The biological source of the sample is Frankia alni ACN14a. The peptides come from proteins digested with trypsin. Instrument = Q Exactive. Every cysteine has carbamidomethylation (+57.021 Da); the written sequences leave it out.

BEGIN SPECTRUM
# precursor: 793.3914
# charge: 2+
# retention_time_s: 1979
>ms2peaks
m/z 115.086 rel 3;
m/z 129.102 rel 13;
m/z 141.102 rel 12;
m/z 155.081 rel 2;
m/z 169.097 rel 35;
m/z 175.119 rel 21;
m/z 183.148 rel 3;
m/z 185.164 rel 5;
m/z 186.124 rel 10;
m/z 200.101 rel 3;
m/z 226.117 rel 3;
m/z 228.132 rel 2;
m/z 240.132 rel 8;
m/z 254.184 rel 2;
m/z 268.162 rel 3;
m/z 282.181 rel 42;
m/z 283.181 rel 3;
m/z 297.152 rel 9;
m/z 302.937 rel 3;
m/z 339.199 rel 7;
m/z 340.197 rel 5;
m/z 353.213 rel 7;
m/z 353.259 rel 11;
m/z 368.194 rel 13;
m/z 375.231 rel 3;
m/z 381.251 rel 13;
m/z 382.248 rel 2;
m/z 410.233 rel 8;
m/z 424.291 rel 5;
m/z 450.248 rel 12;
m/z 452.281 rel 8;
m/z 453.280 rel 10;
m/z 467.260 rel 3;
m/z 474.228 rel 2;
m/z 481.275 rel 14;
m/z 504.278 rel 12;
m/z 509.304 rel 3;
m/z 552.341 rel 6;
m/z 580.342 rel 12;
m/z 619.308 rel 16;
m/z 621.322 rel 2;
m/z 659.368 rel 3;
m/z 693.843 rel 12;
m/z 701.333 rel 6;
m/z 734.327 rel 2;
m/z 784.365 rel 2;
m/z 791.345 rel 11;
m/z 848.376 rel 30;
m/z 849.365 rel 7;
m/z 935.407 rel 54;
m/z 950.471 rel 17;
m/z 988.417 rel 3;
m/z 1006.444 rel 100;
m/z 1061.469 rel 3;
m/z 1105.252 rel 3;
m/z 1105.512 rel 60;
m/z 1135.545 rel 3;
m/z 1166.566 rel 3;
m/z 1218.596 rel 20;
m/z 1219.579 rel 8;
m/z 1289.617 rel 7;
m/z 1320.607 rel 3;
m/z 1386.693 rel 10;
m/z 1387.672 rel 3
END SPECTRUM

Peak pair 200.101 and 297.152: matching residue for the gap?
The observed gap, 97.051, agrees with the residue mass of proline (P), 97.053.

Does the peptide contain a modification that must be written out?
Modifications to report: none.

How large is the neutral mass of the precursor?
1584.768 Da, where the mass equals 2 times (m/z − 1.00728).

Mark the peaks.
175.119 (y1), 375.231 (y3), 504.278 (y4), 619.308 (y5), 734.327 (y6), 791.345 (y7), 848.376 (y8), 935.407 (y9), 1006.444 (y10), 1105.512 (y11), 1218.596 (y12), 1289.617 (y13), 1386.693 (y14), 693.843 (y14²⁺), 200.101 (b3), 297.152 (b4), 368.194 (b5), 481.275 (b6), 580.342 (b7), 988.417 (y10-H2O), 340.197 (a5), 453.280 (a6), 141.102 (internal-AP-CO), 169.097 (internal-AP), 240.132 (internal-AAP), 282.181 (internal-PAL), 381.251 (internal-PALV)

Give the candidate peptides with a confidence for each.
GAAPALVASGGDDETVR 99%